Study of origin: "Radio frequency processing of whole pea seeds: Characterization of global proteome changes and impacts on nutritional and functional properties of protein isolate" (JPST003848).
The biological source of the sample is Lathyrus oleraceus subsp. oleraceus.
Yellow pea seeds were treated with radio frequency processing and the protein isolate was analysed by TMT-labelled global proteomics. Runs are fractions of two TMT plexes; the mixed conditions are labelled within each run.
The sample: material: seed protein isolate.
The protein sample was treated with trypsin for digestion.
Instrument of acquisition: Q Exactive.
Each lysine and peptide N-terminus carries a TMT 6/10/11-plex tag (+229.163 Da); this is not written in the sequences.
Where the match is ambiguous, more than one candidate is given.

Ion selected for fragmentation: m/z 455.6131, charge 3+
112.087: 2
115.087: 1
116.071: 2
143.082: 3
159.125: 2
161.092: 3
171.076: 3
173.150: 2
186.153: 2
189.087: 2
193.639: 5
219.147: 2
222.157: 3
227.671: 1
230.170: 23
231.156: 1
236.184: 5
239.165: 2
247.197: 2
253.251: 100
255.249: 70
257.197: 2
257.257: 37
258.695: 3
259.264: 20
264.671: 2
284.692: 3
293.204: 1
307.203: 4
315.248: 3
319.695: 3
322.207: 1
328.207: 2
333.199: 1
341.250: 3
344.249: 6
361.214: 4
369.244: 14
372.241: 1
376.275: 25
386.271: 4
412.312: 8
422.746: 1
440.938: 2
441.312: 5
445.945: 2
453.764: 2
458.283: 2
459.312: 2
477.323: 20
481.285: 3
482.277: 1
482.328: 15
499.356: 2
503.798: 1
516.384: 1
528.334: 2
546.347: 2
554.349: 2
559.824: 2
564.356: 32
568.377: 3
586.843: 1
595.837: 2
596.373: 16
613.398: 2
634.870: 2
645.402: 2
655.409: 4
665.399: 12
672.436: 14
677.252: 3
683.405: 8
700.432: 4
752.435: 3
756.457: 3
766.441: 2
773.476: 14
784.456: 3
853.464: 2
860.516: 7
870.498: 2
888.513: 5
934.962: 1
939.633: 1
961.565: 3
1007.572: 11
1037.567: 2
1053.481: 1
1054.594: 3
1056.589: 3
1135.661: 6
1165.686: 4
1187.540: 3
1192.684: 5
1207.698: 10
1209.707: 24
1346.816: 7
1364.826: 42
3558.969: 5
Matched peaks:
ion	m/z
y(1)+	376.28
y(2)+	477.32
y(2)++	239.17
y(3)+	564.36
y(4)+	665.40
y(5)+	752.44
b(1)+	386.27
b(1)++	193.64
b(2)+	499.36
b(3)+	613.40
b(3)++	307.20
b(4)+	700.43
b(6)+	888.51
y(2)-H2O+	459.31
y(3)-H2O+	546.35
b(2)-NH3+	482.33
b(3)-NH3+	596.37
b(4)-NH3+	683.41
b(5)-NH3+	784.46
b(6)-H2O+	870.50
a(4)+	672.44
a(6)+	860.52
precursor+	1364.83
R-NH3 immonium	112.09
cleaved tag	230.17
Sequence: RINSTSTK
Chance of being right: 0.99
Molecular formula: C52[13C]8H107N15[15N]2O18
Calculated monoisotopic mass: 1363.8189 Da
Precursor mass error: -1.1 ppm
Intensity explained: 35%
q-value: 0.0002
Order taken from the database: none